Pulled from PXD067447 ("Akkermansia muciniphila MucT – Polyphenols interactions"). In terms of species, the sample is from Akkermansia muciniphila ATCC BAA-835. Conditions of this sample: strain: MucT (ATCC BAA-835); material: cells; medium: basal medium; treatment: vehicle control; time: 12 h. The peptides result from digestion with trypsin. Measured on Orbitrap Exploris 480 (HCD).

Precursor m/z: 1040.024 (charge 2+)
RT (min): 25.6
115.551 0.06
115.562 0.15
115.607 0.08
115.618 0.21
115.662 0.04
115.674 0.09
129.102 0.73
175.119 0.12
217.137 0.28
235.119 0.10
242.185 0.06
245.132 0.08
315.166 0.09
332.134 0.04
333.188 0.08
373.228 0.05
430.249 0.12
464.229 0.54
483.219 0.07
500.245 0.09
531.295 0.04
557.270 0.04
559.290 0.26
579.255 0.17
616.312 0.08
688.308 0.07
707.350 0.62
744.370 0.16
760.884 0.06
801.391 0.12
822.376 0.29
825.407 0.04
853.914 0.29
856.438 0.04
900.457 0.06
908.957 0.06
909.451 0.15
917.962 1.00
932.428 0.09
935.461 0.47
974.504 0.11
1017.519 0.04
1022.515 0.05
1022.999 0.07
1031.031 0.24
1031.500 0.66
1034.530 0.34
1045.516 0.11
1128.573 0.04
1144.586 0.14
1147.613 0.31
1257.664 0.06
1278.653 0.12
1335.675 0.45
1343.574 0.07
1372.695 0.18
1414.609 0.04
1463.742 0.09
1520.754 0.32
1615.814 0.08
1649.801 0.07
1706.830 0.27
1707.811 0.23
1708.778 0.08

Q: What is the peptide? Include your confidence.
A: MIKGEGQGMLVLDKDMSAR
How sure: 0.99

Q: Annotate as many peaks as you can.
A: y1+ (175.119); y3+ (333.188); y4+ (464.229); y5+ (579.255); y6+ (707.350); y7+ (822.376); y8+ (935.461); y9+ (1034.530); y10+ (1147.613); y11+ (1278.653); y12+ (1335.675); y13+ (1463.742); y14+ (1520.754); y14++ (760.884); y15+ (1649.801); y15++ (825.407); y16+ (1706.830); y16++ (853.914); y17++ (917.962); y18++ (974.504); b2+ (245.132); b3+ (373.228); b4+ (430.249); b5+ (559.290); b6+ (616.312); b7+ (744.370); b8+ (801.391); b9+ (932.428); b10+ (1045.516); b11+ (1144.586); b12+ (1257.664); b13+ (1372.695); b15+ (1615.814); y17-H2O++ (908.957); y17-NH3++ (909.451); a2+ (217.137); a5+ (531.295); a10+ (1017.519); int IK (242.185); int KGE (315.166)

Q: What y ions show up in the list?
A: y1, y3, y4, y5, y6, y7, y8, y9, y10, y11, y12, y13, y14, y15, y16, y17 and y18.

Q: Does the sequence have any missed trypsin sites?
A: The count is 2, after K3 and K14.

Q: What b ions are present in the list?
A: b2, b3, b4, b5, b6, b7, b8, b9, b10, b11, b12, b13 and b15.